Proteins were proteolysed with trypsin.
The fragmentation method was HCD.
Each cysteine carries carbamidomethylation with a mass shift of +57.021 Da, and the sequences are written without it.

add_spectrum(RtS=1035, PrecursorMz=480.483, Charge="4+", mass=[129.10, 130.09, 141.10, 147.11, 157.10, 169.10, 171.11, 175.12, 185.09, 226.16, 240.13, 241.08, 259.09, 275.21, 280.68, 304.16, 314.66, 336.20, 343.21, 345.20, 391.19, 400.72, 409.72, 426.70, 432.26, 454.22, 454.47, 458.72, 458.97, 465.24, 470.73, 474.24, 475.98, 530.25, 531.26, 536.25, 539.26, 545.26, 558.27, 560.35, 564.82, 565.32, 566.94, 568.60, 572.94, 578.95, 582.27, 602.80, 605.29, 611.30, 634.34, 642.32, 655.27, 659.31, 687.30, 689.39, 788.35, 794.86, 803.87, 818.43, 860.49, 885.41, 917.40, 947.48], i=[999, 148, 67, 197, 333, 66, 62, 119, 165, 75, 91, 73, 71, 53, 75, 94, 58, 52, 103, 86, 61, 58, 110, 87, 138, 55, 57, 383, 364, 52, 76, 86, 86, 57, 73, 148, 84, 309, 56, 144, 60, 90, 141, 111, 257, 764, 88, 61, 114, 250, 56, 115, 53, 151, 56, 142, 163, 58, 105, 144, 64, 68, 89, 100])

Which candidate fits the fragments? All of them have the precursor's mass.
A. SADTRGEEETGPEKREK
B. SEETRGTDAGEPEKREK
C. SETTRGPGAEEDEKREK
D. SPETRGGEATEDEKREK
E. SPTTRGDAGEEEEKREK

E, i.e. SPTTRGDAGEEEEKREK. Ion matches (b and y): 8 for A, 7 for B, 7 for C, 11 for D and 15 for E.

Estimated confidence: firm, 99%
Ion assignments: 129.10 is y1-H2O, 130.09 is y1-NH3, 147.11 is y1, 157.10 is a2, 185.09 is b2, 241.08 is int EE-H2O, 259.09 is int EE, 280.68 is y4++, 336.20 is y5-H2O++, 345.20 is y5++, 400.72 is y6-H2O++, 409.72 is y6++, 432.26 is y3, 458.72 is y16++++, 458.97 is y16++++ isotope, 465.24 is y7-H2O++, 474.24 is y7++, 475.98 is p-H2O++++, 530.25 is y8-NH3++, 545.26 is y14+++, 558.27 is y9-H2O++, 560.35 is y4, 578.95 is y15+++, 602.80 is y10++, 611.30 is y16+++, 689.39 is y5, 818.43 is y6, 947.48 is y7